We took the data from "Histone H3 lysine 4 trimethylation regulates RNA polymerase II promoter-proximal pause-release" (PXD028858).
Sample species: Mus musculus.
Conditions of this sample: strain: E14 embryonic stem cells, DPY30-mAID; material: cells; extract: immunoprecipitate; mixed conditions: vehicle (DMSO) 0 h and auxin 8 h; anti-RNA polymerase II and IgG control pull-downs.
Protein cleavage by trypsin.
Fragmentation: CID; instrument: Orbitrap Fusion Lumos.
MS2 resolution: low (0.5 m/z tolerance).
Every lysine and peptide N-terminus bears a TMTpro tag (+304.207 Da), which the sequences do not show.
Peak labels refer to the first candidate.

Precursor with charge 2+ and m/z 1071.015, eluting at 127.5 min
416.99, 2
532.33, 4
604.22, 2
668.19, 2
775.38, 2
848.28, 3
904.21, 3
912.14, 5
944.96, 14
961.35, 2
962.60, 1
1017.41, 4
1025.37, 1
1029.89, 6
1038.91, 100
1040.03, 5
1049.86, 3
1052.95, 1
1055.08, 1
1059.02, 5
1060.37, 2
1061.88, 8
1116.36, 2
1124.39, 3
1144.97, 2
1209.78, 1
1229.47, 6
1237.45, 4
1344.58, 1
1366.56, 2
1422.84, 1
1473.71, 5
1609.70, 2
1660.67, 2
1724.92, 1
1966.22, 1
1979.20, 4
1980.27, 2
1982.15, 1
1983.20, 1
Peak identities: 532.33 (y4), 904.21 (y7), 1017.41 (y8), 1116.36 (y9), 1229.47 (y10), 1473.71 (y12), 668.19 (b3), 912.14 (b5), 1025.37 (b6), 1124.39 (b7), 1237.45 (b8), 1366.56 (b9), 1609.70 (b11), 1061.88 (precursor-18(2+))
Putative peptide: TM(ox)DEDIVIQ(deam)QDDEIR - 98%
Modifications: oxidation on M2 and deamidation on Q9 | Elemental formula: C82[13C]7H146N20[15N]2O36S | Explained intensity: 23% | Cleavages seen: 7 of 14 | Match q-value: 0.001 | From protein: DNA-directed RNA polymerase II subunit RPB7 (Polr2g, P62488) | Residues: 130-144 | Organism: Mus musculus | Measured neutral mass: 2140.015 Da | Stretches of unproven order: T1-D3, E4-D5, Q10-D11, D12-R15